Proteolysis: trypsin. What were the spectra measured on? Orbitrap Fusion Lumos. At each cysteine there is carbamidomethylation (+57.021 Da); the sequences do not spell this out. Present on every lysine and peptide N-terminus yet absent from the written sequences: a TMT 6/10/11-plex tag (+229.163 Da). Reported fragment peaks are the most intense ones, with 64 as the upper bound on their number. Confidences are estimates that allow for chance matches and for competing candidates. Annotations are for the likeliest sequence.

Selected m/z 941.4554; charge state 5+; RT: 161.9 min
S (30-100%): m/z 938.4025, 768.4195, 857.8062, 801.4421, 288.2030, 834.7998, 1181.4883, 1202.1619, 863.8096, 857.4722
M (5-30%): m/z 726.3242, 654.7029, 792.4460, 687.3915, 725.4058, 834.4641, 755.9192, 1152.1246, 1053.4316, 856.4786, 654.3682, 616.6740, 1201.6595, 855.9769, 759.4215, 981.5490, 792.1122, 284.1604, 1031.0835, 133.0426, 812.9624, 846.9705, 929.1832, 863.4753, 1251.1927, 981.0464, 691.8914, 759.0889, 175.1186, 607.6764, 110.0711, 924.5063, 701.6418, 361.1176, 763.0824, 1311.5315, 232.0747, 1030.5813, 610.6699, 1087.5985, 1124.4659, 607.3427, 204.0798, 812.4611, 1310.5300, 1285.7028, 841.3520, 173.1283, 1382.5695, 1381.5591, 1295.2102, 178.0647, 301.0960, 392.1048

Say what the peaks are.
175.1186 y(1) +R, 288.2030 y(2) +L, 726.3242 y(5) +CYD, 841.3520 y(6) +D, 938.4025 y(7) +P, 1053.4316 y(8) +D, 1124.4659 y(9) +A, 1181.4883 y(10) +G, 1310.5300 y(11) +E, 1381.5591 y(12) +A, 691.8914 b(8)^2, 755.9192 b(9)^2 +Q, 812.4611 b(10)^2 +I, 855.9769 b(11)^2 +S, 924.5063 b(12)^2 +H, 616.6740 b(12)^3, 981.0464 b(13)^2 +L, 654.3682 b(13)^3, 1030.5813 b(14)^2 +V, 687.3915 b(14)^3, 1087.5985 b(15)^2 +N, 725.4058 b(15)^3, 1152.1246 b(16)^2 +E, 768.4195 b(16)^3, 1201.6595 b(17)^2 +V, 801.4421 b(17)^3, 1251.1927 b(18)^2 +V, 834.4641 b(18)^3, 863.4753 b(19)^3 +S, 846.9705 b(11)-18^2, 1285.7028 b(19)-18^2, 204.0798 int. AC-28, 232.0747 int. AC, 361.1176 int. EAC, 392.1048 int. ACC, 110.0711 immonium H, 133.0426 immonium C(cam), 654.7029 b(13)^3 M+1, 834.7998 b(18)^3 M+1, 856.4786 b(11)^2 M+1, 863.8096 b(19)^3 M+1, 981.5490 b(13)^2 M+1, 1031.0835 b(14)^2 M+1, 1202.1619 b(17)^2 M+1, 1311.5315 y(11) M+1, 1382.5695 y(12) M+1

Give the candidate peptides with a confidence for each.
* KFPSSTFEQISHLVNEVVSLTEACCAEGADPDCYDLR	99%

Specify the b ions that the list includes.
b8, b9, b10, b11, b12, b13, b14, b15, b16, b17, b18 and b19.

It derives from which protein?
Vitamin D-binding protein (GC, A0ABI7XRM3), residues 51 to 87.